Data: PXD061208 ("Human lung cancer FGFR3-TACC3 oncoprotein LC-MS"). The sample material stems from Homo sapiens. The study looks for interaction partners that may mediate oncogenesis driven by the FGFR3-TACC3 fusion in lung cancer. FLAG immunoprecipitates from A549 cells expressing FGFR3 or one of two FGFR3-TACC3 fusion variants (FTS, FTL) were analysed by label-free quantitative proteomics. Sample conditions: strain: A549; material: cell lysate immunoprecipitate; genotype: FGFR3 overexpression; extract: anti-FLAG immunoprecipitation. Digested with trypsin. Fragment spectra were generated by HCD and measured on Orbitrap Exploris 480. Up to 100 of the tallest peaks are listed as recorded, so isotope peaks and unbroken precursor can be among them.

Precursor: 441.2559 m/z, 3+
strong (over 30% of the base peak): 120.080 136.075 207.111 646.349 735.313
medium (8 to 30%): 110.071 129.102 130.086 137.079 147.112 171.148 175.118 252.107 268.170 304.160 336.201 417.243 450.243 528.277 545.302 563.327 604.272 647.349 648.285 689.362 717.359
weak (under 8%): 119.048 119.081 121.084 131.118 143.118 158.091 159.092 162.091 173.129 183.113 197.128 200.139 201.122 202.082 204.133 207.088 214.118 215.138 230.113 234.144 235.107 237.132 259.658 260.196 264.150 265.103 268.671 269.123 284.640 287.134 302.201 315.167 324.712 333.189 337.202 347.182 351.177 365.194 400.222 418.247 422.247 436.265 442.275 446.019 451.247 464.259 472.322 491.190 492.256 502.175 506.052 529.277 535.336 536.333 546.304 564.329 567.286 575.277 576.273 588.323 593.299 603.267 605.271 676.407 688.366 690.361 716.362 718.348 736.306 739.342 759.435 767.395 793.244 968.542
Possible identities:
1. VVHNILTQLER (secure)
Modifications: none; Calculated mass: 1320.7514 Da; Intensity explained: 36%; Bonds covered: 8 of 10; Source protein: Sp110 nuclear body protein (SP110, Q9HB58); Location: 64-74; Taxon: Homo sapiens; Neutral mass: 1320.746 Da
Assignments: 110.071 (imm(H)) | 158.091 (y(1)-NH3) | 171.148 (a(2)) | 175.118 (y(1)) | 264.150 (y(4)-H2O++) | 287.134 (y(2)-NH3) | 304.160 (y(2)) | 315.167 (y(5)-NH3++) | 336.201 (b(3)) | 337.202 (b(3) isotope) | 351.177 (internal VHN) | 365.194 (internal HNI) | 400.222 (y(3)-NH3) | 417.243 (y(3)) | 418.247 (y(3) isotope) | 422.247 (a(4)) | 450.243 (b(4)) | 451.247 (b(4) isotope) | 464.259 (internal VHNI) | 528.277 (y(4)-NH3) | 529.277 (y(4)-NH3 isotope) | 535.336 (a(5)) | 545.302 (y(4)) | 546.304 (y(4) isotope) | 563.327 (b(5)) | 564.329 (b(5) isotope) | 646.349 (y(5)) | 647.349 (y(5) isotope) | 676.407 (b(6)) | 759.435 (y(6)) | 968.542 (y(8)-H2O)